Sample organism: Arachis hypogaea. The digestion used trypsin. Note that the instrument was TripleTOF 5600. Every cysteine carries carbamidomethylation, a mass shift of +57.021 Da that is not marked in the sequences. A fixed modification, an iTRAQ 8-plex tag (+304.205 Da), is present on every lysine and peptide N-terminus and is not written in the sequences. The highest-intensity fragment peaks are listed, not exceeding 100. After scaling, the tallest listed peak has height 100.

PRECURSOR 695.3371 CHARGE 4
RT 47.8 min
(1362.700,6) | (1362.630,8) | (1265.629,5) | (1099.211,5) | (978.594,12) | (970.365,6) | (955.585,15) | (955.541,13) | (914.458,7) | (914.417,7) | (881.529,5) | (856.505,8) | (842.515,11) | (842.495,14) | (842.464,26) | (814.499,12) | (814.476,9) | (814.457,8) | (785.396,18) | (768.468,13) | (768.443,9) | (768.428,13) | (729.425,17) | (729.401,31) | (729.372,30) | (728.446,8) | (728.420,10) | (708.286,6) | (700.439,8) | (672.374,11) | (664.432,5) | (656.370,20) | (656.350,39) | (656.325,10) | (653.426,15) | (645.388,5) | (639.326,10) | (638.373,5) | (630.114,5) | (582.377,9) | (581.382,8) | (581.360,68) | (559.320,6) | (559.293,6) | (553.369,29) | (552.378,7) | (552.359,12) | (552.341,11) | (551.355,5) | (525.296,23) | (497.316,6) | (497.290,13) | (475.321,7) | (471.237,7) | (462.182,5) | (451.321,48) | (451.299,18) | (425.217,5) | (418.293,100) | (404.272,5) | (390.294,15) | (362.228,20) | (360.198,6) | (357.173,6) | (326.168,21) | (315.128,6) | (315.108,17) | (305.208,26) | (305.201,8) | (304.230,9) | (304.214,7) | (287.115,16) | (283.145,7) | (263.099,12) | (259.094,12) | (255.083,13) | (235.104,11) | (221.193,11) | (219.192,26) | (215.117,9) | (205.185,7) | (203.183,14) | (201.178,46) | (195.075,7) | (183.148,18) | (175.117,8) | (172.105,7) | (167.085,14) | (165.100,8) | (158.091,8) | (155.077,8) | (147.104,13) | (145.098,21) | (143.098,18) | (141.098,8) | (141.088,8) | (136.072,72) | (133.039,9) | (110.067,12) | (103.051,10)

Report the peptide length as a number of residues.
It contains 22 residues.

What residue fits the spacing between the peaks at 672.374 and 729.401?
The residue matching the gap of 57.027 is glycine (G), residue mass 57.021.

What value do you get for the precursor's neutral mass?
2777.319 Da = 4 × (m/z − 1.00728).

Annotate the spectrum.
| m/z | ion |
|---|---|
| 175.12 | y1 +R |
| 360.20 | y3 +QG |
| 559.29 | y5 +AQ |
| 656.35 | y6 +P |
| 785.40 | y7 +E |
| 914.42 | y8 +E |
| 1362.63 | y12 |
| 362.23 | b1 +G |
| 525.30 | b2 +Y |
| 672.37 | b3 +F |
| 729.40 | b4 +G |
| 842.46 | b5 +L |
| 955.54 | b6 +I |
| 158.09 | y1-NH3 |
| 215.12 | y2-NH3 |
| 471.24 | y4-NH3 |
| 639.33 | y6-NH3 |
| 814.48 | a5 |

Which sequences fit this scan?
GYFGLIFPGCPSTYEEPAQQGR
Match confidence: firm